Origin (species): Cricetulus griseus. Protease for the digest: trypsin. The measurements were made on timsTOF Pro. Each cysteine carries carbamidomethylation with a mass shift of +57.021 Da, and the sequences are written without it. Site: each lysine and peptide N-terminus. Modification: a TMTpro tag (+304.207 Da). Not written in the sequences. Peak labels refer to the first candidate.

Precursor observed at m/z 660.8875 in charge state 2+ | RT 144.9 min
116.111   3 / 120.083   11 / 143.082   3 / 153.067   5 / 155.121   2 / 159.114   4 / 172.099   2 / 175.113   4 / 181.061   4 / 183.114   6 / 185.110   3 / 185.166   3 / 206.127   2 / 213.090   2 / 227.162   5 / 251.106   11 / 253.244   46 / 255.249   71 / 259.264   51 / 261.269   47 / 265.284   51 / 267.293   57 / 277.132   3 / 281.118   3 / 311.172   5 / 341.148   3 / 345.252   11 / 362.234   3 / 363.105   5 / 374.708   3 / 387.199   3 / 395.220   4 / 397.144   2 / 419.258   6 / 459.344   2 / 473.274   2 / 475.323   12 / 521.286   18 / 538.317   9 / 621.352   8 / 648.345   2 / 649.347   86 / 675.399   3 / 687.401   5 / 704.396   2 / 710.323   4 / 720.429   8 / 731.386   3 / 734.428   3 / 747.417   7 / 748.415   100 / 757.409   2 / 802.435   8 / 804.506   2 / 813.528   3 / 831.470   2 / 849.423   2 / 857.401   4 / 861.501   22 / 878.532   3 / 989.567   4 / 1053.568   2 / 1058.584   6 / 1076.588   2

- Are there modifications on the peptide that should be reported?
  No, none to report.

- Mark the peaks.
  521.286 [b2 +TD], 649.347 [b3 +Q], 748.415 [b4 +V], 861.501 [b5 +I], 989.567 [b6 +Q], 1076.588 [b7 +S], 731.386 [b4-NH3], 1058.584 [b7-H2O], 621.352 [a3]

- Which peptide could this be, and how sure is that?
    TDQVIQSLI (95%)

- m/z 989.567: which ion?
  For m/z 989.567, the assignment is b6: the first 6 residues (TDQVIQ), charge 1+.

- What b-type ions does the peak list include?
  b2, b3, b4, b5, b6 and b7.

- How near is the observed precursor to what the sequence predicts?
  We calculate m/z 660.8883, so the error is -1.3 ppm.